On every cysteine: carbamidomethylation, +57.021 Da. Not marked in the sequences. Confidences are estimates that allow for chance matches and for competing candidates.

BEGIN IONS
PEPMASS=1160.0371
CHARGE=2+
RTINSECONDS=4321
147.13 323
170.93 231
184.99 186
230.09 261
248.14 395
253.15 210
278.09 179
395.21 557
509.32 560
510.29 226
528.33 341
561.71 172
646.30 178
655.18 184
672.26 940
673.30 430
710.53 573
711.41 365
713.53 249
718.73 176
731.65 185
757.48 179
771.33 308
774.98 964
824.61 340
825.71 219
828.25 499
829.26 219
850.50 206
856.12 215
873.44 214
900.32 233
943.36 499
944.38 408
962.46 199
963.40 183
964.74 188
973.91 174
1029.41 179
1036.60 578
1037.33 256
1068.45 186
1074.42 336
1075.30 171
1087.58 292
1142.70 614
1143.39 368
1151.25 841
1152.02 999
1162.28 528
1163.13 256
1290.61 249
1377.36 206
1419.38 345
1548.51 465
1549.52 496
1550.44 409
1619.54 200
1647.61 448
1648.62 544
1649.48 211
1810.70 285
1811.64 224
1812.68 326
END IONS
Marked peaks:
y1+ +K 147.13
y2+ +T 248.14
y3+ +F 395.21
y4+ +N 509.32
y5+ +Y 672.26
y6+ +V 771.33
y7+ +E 900.32
y8+ +E 1029.41
y17++ 1068.45
b2+ +AL 184.99
b6+ 713.53
b7+ +D 828.25
b8+ +D 943.36
b9+ +M 1074.42
b11+ +SE 1290.61
b12+ +E 1419.38
b12++ 710.53
b13+ +E 1548.51
b13++ 774.98
b14+ +V 1647.61
b14++ 824.61
b15+ +Y 1810.70
b17++ +NF 1036.60
y2-H2O+ 230.09
y5-NH3+ 655.18
b10-H2O+ 1143.39
precursor-H2O++ 1151.25
y4+ iso1 510.29
y5+ iso1 673.30
b7+ iso1 829.26
b9+ iso1 1075.30
b13+ iso1 1549.52
b14+ iso1 1648.62
b15+ iso1 1811.64
ID: ALIVCRDDMSEEEVYNFTK
Estimated confidence: very high, 99%
Could also be: -
Share of listed intensity explained: 62%
Species: Filifactor alocis

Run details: The sample derives from Filifactor alocis. Experimental condition: material: cells; medium: fastidious anaerobe agar; time: 3 days; extract: tryptic digest (PreOmics iST). Enzymatic digestion was performed using trypsin. Mass spectrometer Orbitrap Fusion, fragmentation HCD. The fragment scans are low resolution (about ±0.5 m/z).